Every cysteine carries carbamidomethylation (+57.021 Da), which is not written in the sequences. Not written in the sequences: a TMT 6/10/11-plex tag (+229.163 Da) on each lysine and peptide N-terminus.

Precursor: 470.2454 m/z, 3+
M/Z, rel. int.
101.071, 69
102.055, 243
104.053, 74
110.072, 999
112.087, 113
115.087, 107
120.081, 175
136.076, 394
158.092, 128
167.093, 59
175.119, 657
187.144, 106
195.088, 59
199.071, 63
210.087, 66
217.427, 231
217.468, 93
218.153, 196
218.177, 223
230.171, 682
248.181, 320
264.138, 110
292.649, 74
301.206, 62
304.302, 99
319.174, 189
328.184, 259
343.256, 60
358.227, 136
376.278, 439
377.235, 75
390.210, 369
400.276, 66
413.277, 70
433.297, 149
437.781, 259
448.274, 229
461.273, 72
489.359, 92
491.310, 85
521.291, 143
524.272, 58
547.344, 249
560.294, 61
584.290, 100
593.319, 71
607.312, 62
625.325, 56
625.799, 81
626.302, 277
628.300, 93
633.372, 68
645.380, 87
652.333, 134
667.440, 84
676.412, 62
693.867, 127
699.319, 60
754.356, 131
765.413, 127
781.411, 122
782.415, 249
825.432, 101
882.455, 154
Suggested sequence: FAVYDGHAGSR
Probability: 0.99
Molecular formula: C60[13C]4H94N17[15N]O18 | Precursor mass error: +3.2 ppm | Matched intensity: 45% | Backbone bonds with an ion: 9 of 10 | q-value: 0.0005 | Neutral mass: 1407.714 Da | Specificity: one end was not made by the enzyme
Marked peaks:
110.07  imm(H)
112.09  imm(R-NH3)
120.08  imm(F)
136.08  imm(Y)
158.09  y1-NH3
175.12  y1
230.17  tag ion
264.14  y5^2
292.65  y6^2
319.17  y3
377.24  b1
390.21  y4
448.27  b2
547.34  b3
584.29  y6
699.32  y7
825.43  b5
882.46  b6

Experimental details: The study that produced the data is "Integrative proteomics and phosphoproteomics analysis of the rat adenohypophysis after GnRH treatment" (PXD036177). The origin of the sample is Rattus norvegicus. Conditions of this sample: material: adenohypophysis; multiplexed conditions: negative control and GnRH (gonadorelin) treated. Proteins were subjected to digestion with trypsin. Acquisition: HCD on Q Exactive HF.